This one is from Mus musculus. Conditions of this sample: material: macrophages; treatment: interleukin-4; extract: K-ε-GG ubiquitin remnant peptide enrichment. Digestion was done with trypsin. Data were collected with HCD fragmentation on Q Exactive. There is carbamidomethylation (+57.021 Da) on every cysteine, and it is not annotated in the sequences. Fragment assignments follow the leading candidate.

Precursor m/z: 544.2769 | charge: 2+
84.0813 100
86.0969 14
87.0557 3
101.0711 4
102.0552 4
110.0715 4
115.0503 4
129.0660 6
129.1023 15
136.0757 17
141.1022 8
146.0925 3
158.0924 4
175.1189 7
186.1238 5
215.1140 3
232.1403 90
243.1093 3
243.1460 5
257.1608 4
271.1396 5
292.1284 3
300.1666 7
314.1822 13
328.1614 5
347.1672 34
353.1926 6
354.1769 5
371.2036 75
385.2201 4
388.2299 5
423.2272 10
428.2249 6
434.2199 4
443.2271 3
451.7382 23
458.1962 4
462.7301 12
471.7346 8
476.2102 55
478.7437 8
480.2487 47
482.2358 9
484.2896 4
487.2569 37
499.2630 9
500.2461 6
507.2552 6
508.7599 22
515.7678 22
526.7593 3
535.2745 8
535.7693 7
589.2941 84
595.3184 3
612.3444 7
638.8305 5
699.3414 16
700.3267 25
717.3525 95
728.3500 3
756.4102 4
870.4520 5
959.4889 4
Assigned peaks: 175.1189 is y1 | 232.1403 is y2 | 347.1672 is y3 | 476.2102 is y4 | 589.2941 is y5 | 717.3525 is y6 | 959.4889 is y7 | 480.2487 is y7++ | 508.7599 is y8++ | 129.0660 is b2 | 371.2036 is b3 | 499.2630 is b4 | 612.3444 is b5 | 158.0924 is y1-NH3 | 215.1140 is y2-NH3 | 458.1962 is y4-H2O | 699.3414 is y6-H2O | 700.3267 is y6-NH3 | 471.7346 is y7-NH3++ | 500.2461 is y8-NH3++ | 353.1926 is b3-H2O | 354.1769 is b3-NH3 | 482.2358 is b4-NH3 | 595.3184 is b5-NH3 | 101.0711 is a2 | 535.2745 is prec-H2O++ | 535.7693 is prec-NH3++ | 300.1666 is GK(gg) internal | 428.2249 is GK(gg)Q internal | 484.2896 is K(gg)QL internal | 86.0969 is imm. L/I | 102.0552 is imm. E
Match: AGK(gg)QLEDGR (prob. 99%)
Mods: a diglycine remnant of ubiquitin on K3 | Formula: C43H74N16O17 | Cleavages seen: 8 of 8 | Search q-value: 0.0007 | Precursor neutral mass: 1086.539 Da | Cleavage: one end was not made by the enzyme | Order not shown by the fragments: none